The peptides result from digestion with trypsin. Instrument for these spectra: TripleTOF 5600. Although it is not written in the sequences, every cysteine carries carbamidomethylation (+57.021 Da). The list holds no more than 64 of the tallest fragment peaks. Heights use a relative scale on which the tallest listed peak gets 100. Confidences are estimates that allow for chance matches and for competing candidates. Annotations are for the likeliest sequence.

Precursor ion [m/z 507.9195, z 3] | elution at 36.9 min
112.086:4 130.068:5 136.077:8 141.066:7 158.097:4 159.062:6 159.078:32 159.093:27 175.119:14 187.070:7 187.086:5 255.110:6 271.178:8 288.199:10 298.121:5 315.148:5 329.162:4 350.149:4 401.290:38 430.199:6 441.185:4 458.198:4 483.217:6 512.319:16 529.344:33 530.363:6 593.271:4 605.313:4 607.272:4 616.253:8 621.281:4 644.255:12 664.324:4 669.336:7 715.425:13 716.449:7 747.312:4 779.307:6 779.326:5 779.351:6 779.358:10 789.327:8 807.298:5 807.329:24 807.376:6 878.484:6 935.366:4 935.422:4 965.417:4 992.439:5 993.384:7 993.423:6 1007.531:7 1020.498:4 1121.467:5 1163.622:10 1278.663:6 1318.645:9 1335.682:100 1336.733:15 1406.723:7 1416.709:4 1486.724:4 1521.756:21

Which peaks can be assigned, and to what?
112.086 → imm. R-17
136.077 → imm. Y
159.078 → a2
159.093 → imm. W
175.119 → y1
187.070 → b2
271.178 → y2-17
288.199 → y2
315.148 → internal WQ
350.149 → internal YW
401.290 → y3
458.198 → internal GDRE
512.319 → y4-17
529.344 → y4
644.255 → b6
715.425 → y5
789.327 → b7-18
807.329 → b7
878.484 → y6
965.417 → a8
993.423 → b8
1007.531 → y7
1121.467 → b9
1163.622 → y8
1278.663 → y9
1318.645 → y10-17
1335.682 → y10
1406.723 → y11

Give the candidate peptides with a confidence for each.
1) DAGDREYWQLLR, 99%